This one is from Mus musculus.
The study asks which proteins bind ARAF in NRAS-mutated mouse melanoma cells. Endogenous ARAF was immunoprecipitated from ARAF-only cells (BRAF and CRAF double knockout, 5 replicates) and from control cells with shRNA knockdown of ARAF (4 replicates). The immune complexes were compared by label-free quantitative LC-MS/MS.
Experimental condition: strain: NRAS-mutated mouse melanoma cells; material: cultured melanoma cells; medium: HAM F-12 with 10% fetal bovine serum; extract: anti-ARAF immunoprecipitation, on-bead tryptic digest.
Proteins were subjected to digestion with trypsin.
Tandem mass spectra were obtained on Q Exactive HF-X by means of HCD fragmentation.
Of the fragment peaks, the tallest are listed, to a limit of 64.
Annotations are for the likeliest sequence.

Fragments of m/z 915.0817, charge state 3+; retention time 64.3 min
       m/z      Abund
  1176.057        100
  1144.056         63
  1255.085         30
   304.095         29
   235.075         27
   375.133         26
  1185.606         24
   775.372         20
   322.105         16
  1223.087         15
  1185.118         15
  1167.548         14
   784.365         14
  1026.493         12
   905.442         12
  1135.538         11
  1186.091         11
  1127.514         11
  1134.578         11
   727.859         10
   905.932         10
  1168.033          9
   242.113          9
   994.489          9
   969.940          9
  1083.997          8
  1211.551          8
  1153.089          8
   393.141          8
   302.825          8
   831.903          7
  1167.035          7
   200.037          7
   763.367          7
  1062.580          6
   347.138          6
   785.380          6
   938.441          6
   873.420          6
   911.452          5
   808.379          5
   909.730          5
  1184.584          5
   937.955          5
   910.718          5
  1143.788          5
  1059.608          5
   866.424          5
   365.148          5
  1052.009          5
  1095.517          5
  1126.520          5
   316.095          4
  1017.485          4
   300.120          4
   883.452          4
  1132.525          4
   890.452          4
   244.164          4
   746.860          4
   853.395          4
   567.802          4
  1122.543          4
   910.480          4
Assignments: y9²⁺ = 567.802; y12²⁺ +NED = 746.860; y13²⁺ +G = 775.372; y14²⁺ +I = 831.903; y15²⁺ +M(ox) = 905.442; y16²⁺ +E = 969.940; y17²⁺ +L = 1026.493; y18²⁺ +D = 1083.997; y19²⁺ +S = 1127.514; y20²⁺ +P = 1176.057; y21²⁺ +A = 1211.551; y22²⁺ +S = 1255.085; b2 +SM(ox) = 235.075; b3 +S = 322.105; b4 +A = 393.141; y16-CH4SO²⁺ = 937.955; y17-CH4SO²⁺ = 994.489; y17-H2O²⁺ = 1017.485; y18-CH4SO²⁺ = 1052.009; y19-CH4SO²⁺ = 1095.517; y20-H2O²⁺ = 1167.035; y20-NH3²⁺ = 1167.548; y22-CH4SO²⁺ = 1223.087; b3-H2O = 304.095; b4-H2O = 375.133; a4 = 365.148; int(PSD) = 300.120
Peptide call: SM(ox)SAPSDLEM(ox)IGNEDLEFTRANQR (secure)
PTMs: oxidation on M2 and oxidation on M10 | Chemical formula: C111H179N33O44S2 | Calculated mass: 2742.2225 Da | Error: +0.3 ppm | Intensity explained: 56% | Bond coverage: 12 of 23 | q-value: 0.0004 | Protein's organism: Mus musculus | Observed mass: 2742.223 Da | Order not shown by the fragments: S1-M2, N13-D15, L16-R24